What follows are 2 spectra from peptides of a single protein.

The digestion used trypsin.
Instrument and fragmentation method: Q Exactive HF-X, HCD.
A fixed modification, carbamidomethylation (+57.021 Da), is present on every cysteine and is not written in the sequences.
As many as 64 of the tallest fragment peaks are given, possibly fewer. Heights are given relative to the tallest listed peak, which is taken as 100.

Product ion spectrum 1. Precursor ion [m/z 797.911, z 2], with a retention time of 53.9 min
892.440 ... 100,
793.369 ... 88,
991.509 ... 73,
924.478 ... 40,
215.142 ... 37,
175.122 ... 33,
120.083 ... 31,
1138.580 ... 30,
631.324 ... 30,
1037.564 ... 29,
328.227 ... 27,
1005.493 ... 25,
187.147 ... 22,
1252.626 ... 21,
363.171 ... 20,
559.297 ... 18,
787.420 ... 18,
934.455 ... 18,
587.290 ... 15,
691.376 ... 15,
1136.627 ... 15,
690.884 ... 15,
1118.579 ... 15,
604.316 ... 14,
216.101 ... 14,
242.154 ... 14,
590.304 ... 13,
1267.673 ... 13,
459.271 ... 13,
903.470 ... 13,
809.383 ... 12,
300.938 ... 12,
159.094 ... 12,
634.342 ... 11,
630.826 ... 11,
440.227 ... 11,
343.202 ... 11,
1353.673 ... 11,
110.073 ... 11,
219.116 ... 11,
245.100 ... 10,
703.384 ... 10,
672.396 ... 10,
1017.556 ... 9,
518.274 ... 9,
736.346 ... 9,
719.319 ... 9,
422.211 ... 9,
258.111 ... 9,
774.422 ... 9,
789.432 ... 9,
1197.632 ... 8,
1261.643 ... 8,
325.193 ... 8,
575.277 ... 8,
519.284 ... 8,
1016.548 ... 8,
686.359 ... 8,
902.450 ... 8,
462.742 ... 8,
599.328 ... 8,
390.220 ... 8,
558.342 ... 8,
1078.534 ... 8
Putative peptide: AGITNFVVGW(+31.99)QSAGR (0.90)
Identified fragments:
892.440 ... 100 [y8],
793.369 ... 88 [y7],
991.509 ... 73 [y9],
924.478 ... 40 [none],
215.142 ... 37 [IT internal],
175.122 ... 33 [y1],
120.083 ... 31 [imm(F)],
1138.580 ... 30 [y10],
631.324 ... 30 [none],
1037.564 ... 29 [none],
328.227 ... 27 [none],
1005.493 ... 25 [none],
187.147 ... 22 [IT-CO internal],
1252.626 ... 21 [y11],
363.171 ... 20 [TNF internal],
559.297 ... 18 [none],
787.420 ... 18 [none],
934.455 ... 18 [none],
587.290 ... 15 [b6-NH3],
691.376 ... 15 [none],
1136.627 ... 15 [none],
690.884 ... 15 [none],
1118.579 ... 15 [none],
604.316 ... 14 [b6],
216.101 ... 14 [TN internal],
242.154 ... 14 [b3],
590.304 ... 13 [none],
1267.673 ... 13 [none],
459.271 ... 13 [none],
903.470 ... 13 [none],
809.383 ... 12 [none],
300.938 ... 12 [none],
159.094 ... 12 [imm(W)],
634.342 ... 11 [none],
630.826 ... 11 [none],
440.227 ... 11 [none],
343.202 ... 11 [b4],
1353.673 ... 11 [y12],
110.073 ... 11 [none],
219.116 ... 11 [none],
245.100 ... 10 [none],
703.384 ... 10 [b7],
672.396 ... 10 [none],
1017.556 ... 9 [none],
518.274 ... 9 [y5],
736.346 ... 9 [y6],
719.319 ... 9 [y6-NH3],
422.211 ... 9 [none],
258.111 ... 9 [none],
774.422 ... 9 [none],
789.432 ... 9 [none],
1197.632 ... 8 [none],
1261.643 ... 8 [none],
325.193 ... 8 [b4-H2O],
575.277 ... 8 [none],
519.284 ... 8 [none],
1016.548 ... 8 [none],
686.359 ... 8 [b7-NH3],
902.450 ... 8 [none],
462.742 ... 8 [none],
599.328 ... 8 [none],
390.220 ... 8 [y4],
558.342 ... 8 [none],
1078.534 ... 8 [none]

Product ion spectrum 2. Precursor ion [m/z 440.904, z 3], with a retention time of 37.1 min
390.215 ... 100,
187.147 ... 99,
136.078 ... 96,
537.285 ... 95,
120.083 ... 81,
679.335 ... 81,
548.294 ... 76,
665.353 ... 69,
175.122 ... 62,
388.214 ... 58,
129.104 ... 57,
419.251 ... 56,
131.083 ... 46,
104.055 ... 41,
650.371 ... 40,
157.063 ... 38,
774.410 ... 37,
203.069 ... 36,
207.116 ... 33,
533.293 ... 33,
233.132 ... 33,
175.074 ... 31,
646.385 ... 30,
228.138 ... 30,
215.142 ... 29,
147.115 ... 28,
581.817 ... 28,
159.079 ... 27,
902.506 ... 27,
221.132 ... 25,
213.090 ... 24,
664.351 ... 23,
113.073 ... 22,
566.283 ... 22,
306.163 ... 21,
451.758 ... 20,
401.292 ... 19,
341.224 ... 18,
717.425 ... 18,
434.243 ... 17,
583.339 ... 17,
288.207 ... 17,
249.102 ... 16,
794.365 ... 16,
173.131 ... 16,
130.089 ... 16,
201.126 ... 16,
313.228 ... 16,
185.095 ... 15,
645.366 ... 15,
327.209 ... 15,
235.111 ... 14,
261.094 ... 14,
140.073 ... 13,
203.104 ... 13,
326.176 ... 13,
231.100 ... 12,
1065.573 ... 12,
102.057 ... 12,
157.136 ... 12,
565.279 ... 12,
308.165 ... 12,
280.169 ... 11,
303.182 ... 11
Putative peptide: GTPYKEEDILR (0.99)
Identified fragments:
390.215 ... 100 [none],
187.147 ... 99 [none],
136.078 ... 96 [imm(Y)],
537.285 ... 95 [none],
120.083 ... 81 [none],
679.335 ... 81 [none],
548.294 ... 76 [none],
665.353 ... 69 [none],
175.122 ... 62 [y1],
388.214 ... 58 [y9 3+],
129.104 ... 57 [none],
419.251 ... 56 [none],
131.083 ... 46 [a2],
104.055 ... 41 [none],
650.371 ... 40 [none],
157.063 ... 38 [none],
774.410 ... 37 [y6],
203.069 ... 36 [none],
207.116 ... 33 [none],
533.293 ... 33 [y8 2+],
233.132 ... 33 [none],
175.074 ... 31 [none],
646.385 ... 30 [none],
228.138 ... 30 [a3],
215.142 ... 29 [none],
147.115 ... 28 [none],
581.817 ... 28 [y9 2+],
159.079 ... 27 [b2],
902.506 ... 27 [y7],
221.132 ... 25 [none],
213.090 ... 24 [none],
664.351 ... 23 [none],
113.073 ... 22 [none],
566.283 ... 22 [none],
306.163 ... 21 [none],
451.758 ... 20 [y7 2+],
401.292 ... 19 [y3],
341.224 ... 18 [none],
717.425 ... 18 [none],
434.243 ... 17 [none],
583.339 ... 17 [none],
288.207 ... 17 [y2],
249.102 ... 16 [none],
794.365 ... 16 [none],
173.131 ... 16 [none],
130.089 ... 16 [none],
201.126 ... 16 [none],
313.228 ... 16 [none],
185.095 ... 15 [none],
645.366 ... 15 [y5],
327.209 ... 15 [none],
235.111 ... 14 [none],
261.094 ... 14 [none],
140.073 ... 13 [none],
203.104 ... 13 [none],
326.176 ... 13 [none],
231.100 ... 12 [none],
1065.573 ... 12 [y8],
102.057 ... 12 [imm(E)],
157.136 ... 12 [none],
565.279 ... 12 [b10-NH3 2+],
308.165 ... 12 [none],
280.169 ... 11 [none],
303.182 ... 11 [none]

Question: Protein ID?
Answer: Coproporphyrin III ferrochelatase (hemH, A0A2X0R689, Brochothrix thermosphacta).

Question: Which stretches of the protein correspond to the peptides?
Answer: GTPYKEEDILR (12-22), AGITNFVVGWQSAGR (210-224).

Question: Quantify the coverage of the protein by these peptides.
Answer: 26 of 310 residues, which is 8%.